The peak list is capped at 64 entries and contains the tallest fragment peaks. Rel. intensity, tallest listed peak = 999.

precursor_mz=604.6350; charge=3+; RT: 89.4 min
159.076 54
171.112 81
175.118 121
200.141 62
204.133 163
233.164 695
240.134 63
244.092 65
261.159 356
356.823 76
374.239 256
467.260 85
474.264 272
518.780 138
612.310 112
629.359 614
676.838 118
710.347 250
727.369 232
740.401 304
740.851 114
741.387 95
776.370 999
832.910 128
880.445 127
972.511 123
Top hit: FLAEEADRKYDEVAR
Estimated probability: 99%
Alternative assignments: none found
Precursor mass error: -1.0 ppm; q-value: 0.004; Precursor neutral mass: 1810.883 Da; Order not fixed by the main ion series: E4-D7, K9-Y10, E12-A14
Ions assigned: y1 (175.118); y4 (474.264); y7 (880.445); y8++ (518.780); y12++ (740.851); y13++ (776.370); y14++ (832.910); b2 (261.159); b10++ (612.310); a2 (233.164); internal-VA (171.112)
Looks chimeric with: DQKLGANIGSAQGPTGLGK, 3+, precursor 604.66. Ions: y2 (204.133); b2 (244.092); y4 (374.239); y7 (629.359); b7 (727.369); y11 (972.511)

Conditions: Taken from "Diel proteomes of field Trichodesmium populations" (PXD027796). Recorded for this sample: organism: Trichodesmium; material: colonies of mixed morphology; setting: open ocean surface, subtropical Atlantic; extract: SDS protein extract, tryptic digest. Digest: trypsin. Acquired on Q Exactive HF.